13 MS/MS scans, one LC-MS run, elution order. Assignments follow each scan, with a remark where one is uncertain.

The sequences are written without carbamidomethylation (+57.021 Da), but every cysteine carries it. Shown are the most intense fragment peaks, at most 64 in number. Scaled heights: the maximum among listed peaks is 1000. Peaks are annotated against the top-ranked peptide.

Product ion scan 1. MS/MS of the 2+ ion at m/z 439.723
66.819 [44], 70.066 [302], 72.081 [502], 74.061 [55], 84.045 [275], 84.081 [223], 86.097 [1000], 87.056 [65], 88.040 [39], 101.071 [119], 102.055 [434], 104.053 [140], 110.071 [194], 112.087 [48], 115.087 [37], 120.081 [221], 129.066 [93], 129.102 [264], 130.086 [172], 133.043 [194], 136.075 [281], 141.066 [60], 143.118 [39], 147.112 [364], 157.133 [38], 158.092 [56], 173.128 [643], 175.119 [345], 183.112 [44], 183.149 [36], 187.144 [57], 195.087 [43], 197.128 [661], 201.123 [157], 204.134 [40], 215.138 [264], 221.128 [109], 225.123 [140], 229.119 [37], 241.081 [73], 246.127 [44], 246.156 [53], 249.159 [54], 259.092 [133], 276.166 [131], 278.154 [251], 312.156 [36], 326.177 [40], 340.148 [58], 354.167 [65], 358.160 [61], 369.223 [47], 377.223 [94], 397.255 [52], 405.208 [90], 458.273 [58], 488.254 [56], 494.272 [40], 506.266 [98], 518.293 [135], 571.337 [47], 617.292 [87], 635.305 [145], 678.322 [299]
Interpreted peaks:
* 175.12 = y1 +R
* 276.17 = y2 +T
* 405.21 = y3 +E
* 518.29 = y4 +L
* 678.32 = y5 +C
* 201.12 = b2 +SL
* 158.09 = y1-NH3
* 183.11 = b2-H2O
* 173.13 = a2
* 74.06 = immonium T
* 84.05 = immonium E-H2O
* 86.10 = immonium L/I
* 102.06 = immonium E
* 112.09 = immonium R-NH3
* 133.04 = immonium C(cam)
First choice: SLCLETR (good); ELEEVMK as its M+1 isotope (speculative)
Backbone bonds with an ion: 5 of 6

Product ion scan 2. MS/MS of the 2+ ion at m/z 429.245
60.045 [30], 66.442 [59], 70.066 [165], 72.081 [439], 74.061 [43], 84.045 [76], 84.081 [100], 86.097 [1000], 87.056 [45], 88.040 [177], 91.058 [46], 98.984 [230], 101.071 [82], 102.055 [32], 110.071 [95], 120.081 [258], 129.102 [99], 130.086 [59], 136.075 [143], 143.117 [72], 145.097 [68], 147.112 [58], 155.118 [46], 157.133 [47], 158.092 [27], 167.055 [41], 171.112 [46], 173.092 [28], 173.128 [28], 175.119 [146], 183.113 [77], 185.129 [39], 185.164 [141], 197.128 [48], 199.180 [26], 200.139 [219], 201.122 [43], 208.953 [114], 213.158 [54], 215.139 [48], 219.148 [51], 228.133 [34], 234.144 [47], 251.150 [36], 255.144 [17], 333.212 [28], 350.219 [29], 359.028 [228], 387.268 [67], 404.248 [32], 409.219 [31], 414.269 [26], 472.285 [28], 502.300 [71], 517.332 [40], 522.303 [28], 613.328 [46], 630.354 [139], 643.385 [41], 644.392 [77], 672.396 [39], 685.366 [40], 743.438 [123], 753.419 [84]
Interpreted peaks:
* 175.12 = y1 +R
* 387.27 = y3 +LV
* 502.30 = y4 +D
* 630.35 = y5 +Q
* 743.44 = y6 +L
* 228.13 = b2 +NL
* 158.09 = y1-NH3
* 613.33 = y5-NH3
* 87.06 = a1
* 200.14 = a2
* 72.08 = immonium V
* 84.05 = immonium Q-NH3
* 86.10 = immonium L/I
* 88.04 = immonium D
* 101.07 = immonium Q
First choice: NLQDLVR (good)
Backbone bonds with an ion: 5 of 6

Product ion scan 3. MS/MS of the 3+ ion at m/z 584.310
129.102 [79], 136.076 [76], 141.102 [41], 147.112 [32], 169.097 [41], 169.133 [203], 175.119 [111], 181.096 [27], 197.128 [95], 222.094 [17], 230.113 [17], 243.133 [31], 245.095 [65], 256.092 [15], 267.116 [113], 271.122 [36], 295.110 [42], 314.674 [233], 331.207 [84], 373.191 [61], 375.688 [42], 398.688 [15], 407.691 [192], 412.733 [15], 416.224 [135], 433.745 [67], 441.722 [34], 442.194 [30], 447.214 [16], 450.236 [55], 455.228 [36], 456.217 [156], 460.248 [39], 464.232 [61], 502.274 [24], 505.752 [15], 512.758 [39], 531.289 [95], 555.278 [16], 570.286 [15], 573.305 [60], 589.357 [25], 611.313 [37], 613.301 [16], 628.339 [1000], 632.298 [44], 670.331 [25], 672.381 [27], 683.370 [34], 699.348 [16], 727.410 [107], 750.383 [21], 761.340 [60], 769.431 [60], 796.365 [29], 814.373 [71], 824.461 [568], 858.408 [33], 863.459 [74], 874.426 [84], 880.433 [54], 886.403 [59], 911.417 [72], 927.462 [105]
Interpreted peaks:
* 175.12 = y1 +R
* 331.21 = y3 +GV
* 460.25 = y4 +E
* 531.29 = y5 +A
* 628.34 = y6 +P
* 314.67 = y6^2+
* 727.41 = y7 +V
* 824.46 = y8 +P
* 412.73 = y8^2+
* 245.10 = b2 +PM[+15.9949]
* 373.19 = b3 +K
* 699.35 = b7
* 814.37 = b8 +D
* 407.69 = b8^2+
* 927.46 = b9 +L
* 464.23 = b9^2+
* 512.76 = b10^2+ +P
* 611.31 = y6-NH3
* 181.10 = b2-CH4SO
* 796.37 = b8-H2O
* 398.69 = b8-H2O^2+
* 863.46 = b9-CH4SO
* 455.23 = b9-H2O^2+
* 141.10 = int PA-CO
* 169.10 = int PA
* 169.13 = int PV-CO
* 197.13 = int PV
* 230.11 = int AAS
* 442.19 = int PAASD
* 555.28 = int PAASDL
First choice: PM[+15.9949]KPAASDLPVPAEGVR (good)
Backbone bonds with an ion: 11 of 16

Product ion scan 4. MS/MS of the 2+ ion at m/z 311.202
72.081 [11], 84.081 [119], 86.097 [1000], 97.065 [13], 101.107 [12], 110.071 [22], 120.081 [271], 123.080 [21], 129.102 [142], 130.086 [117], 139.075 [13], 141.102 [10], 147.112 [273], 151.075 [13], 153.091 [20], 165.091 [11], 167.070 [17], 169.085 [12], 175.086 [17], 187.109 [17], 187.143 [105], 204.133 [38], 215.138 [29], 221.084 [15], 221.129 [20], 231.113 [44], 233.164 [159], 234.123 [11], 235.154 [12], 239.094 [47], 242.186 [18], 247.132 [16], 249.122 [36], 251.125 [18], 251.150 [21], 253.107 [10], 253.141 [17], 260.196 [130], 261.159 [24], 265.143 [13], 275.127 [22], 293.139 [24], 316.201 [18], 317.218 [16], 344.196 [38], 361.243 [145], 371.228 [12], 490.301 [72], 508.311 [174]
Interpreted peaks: none
First choice: no reliable match

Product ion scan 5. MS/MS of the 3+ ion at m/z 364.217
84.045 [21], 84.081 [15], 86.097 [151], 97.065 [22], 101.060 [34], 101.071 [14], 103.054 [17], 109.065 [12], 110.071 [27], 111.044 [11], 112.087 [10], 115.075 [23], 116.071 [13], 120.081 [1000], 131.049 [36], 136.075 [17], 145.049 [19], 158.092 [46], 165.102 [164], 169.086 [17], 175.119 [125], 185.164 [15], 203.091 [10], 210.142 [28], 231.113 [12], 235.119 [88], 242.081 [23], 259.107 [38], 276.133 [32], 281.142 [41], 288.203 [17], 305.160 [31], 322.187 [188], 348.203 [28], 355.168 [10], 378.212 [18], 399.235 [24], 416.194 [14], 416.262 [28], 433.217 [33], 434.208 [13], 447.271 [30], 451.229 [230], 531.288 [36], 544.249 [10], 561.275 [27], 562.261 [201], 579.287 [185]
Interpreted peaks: none
First choice: no reliable match

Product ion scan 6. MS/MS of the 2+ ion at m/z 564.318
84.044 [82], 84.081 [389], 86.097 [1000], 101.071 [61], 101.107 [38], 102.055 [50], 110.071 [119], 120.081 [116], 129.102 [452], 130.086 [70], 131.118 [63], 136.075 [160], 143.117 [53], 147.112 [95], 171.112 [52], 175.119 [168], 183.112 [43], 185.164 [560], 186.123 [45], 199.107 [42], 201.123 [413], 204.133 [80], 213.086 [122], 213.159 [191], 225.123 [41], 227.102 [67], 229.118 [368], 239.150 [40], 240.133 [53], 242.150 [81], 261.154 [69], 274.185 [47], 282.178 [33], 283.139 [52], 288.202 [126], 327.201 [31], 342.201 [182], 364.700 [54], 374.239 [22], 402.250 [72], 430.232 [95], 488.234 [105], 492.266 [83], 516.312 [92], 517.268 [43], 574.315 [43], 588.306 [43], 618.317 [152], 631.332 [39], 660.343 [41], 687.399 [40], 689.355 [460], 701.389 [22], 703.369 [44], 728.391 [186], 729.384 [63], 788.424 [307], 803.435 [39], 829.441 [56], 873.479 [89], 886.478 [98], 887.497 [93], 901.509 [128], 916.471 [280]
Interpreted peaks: none
First choice: no reliable match

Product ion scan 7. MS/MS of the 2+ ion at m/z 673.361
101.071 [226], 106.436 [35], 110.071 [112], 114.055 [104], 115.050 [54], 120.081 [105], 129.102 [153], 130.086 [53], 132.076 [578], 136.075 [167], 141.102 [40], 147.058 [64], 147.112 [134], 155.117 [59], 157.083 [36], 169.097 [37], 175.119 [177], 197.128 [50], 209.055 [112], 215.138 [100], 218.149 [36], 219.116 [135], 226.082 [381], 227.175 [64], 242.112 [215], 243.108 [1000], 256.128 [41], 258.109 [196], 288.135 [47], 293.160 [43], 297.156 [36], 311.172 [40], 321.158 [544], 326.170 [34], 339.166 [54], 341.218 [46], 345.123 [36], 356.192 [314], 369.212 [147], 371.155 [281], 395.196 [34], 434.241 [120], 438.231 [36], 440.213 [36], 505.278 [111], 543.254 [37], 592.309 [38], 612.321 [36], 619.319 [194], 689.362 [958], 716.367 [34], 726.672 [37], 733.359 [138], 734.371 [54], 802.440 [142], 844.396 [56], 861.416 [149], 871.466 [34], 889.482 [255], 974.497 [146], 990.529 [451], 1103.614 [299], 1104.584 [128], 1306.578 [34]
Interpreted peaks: none
First choice: unidentified

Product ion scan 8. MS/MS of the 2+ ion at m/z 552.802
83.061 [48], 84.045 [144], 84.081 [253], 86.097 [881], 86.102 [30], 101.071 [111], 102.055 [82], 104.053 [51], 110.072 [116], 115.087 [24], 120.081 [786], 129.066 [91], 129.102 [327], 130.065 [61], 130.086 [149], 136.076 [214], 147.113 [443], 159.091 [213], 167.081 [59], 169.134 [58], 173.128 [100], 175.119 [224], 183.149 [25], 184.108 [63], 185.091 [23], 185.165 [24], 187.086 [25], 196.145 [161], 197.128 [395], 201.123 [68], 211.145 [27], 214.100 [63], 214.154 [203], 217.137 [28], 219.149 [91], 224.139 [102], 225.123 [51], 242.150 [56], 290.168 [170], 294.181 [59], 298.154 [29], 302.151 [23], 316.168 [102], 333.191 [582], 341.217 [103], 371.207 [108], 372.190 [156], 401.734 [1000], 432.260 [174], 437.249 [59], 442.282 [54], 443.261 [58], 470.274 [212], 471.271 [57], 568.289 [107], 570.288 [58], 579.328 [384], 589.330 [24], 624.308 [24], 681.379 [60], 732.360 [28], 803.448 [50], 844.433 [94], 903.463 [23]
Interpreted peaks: none
First choice: unknown

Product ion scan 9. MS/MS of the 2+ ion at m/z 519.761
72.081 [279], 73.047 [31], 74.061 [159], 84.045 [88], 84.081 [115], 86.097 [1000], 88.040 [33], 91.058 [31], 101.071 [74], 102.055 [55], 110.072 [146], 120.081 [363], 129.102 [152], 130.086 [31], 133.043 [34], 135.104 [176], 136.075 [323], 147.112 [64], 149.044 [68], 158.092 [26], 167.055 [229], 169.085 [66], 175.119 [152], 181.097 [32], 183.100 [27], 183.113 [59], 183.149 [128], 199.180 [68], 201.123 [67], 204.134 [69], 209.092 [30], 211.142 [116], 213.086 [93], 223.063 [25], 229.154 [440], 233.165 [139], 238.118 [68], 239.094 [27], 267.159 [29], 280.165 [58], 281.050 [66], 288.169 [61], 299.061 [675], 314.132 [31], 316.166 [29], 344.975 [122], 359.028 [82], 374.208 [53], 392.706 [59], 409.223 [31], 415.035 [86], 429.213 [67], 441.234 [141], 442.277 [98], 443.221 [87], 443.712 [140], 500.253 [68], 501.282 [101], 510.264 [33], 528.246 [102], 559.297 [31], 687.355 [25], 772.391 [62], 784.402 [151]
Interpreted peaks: none
First choice: no reliable match

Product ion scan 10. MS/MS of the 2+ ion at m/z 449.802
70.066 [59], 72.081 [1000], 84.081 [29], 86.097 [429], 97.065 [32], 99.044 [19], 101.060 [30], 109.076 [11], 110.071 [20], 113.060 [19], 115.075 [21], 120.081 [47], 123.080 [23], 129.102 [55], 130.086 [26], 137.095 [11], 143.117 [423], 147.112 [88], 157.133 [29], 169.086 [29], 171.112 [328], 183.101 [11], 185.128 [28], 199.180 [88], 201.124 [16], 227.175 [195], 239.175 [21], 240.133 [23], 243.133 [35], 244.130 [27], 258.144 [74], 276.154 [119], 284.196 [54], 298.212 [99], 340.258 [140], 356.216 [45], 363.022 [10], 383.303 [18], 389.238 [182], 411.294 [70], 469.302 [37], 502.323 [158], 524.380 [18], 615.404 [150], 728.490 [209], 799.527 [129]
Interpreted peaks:
* 147.11 = y1 +K
* 276.15 = y2 +E
* 389.24 = y3 +L
* 502.32 = y4 +L
* 615.40 = y5 +L
* 728.49 = y6 +L
* 799.53 = y7 +A
* 171.11 = b2 +VA
* 284.20 = b3 +L
* 129.10 = y1-H2O
* 130.09 = y1-NH3
* 258.14 = y2-H2O
* 143.12 = a2
* 157.13 = int AL-CO
* 185.13 = int AL
* 199.18 = int LL-CO
* 227.18 = int LL
* 243.13 = int LE
* 298.21 = int ALL
* 340.26 = int LLL
* 356.22 = int LLE
* 411.29 = int ALLL
* 469.30 = int LLLE
* 72.08 = immonium V
* 84.08 = immonium K-NH3
* 86.10 = immonium L/I
First choice: VALLLLEK (firm)
Backbone bonds with an ion: 7 of 7

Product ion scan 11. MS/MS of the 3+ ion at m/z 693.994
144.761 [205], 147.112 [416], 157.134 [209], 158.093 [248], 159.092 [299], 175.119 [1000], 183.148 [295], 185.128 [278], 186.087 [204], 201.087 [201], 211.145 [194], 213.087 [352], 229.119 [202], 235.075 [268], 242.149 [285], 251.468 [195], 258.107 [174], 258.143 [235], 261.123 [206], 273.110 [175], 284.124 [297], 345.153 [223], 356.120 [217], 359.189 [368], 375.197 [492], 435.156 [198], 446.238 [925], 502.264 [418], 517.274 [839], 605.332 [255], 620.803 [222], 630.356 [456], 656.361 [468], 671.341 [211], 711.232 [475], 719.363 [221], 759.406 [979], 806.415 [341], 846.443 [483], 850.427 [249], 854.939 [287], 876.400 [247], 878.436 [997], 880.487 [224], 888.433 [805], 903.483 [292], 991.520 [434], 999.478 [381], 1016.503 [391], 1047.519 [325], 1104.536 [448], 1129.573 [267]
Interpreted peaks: none
First choice: unassigned

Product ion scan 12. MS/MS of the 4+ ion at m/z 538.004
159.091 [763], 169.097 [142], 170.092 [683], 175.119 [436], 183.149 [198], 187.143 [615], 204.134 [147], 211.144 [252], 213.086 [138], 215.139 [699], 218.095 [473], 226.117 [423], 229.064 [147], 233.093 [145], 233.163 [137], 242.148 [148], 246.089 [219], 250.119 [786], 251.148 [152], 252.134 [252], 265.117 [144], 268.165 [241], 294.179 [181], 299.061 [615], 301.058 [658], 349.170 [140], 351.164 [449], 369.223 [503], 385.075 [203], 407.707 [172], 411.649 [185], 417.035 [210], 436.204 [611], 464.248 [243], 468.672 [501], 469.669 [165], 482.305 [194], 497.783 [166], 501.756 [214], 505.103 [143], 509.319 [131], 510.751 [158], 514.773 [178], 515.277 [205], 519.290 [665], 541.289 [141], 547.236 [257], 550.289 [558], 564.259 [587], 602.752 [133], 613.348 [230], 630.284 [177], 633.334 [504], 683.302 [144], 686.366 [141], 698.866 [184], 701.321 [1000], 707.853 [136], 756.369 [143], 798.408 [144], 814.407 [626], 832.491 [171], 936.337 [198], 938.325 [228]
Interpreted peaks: none
First choice: no peptide assigned

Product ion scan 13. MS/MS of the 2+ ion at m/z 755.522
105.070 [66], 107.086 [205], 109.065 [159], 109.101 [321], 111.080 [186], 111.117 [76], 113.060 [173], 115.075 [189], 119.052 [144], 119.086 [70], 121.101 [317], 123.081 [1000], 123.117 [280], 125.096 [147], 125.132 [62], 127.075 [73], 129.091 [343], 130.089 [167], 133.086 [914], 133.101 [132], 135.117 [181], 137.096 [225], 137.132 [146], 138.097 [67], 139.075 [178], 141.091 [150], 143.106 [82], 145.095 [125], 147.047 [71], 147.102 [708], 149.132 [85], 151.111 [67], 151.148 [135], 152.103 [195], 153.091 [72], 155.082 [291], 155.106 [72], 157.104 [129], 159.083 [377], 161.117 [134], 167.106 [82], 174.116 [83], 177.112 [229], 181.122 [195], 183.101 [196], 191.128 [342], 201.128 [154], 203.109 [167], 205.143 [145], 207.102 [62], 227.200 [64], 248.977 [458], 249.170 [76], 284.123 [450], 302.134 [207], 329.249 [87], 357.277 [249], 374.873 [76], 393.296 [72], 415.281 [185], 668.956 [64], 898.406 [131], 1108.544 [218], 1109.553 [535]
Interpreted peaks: none
First choice: none found

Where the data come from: Sample species: Mus musculus. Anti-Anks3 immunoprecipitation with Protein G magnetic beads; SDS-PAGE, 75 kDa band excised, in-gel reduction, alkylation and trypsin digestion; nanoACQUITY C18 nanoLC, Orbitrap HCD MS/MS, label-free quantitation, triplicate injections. Conditions of this sample: strain: Pkd1 flox/flox; Pax8rtTA; TetOCre; material: primary kidney cell culture; extract: anti-Anks3 immunoprecipitate, 75 kDa gel band. Proteins were subjected to digestion with trypsin. The experiment used Q Exactive Plus as its mass spectrometer.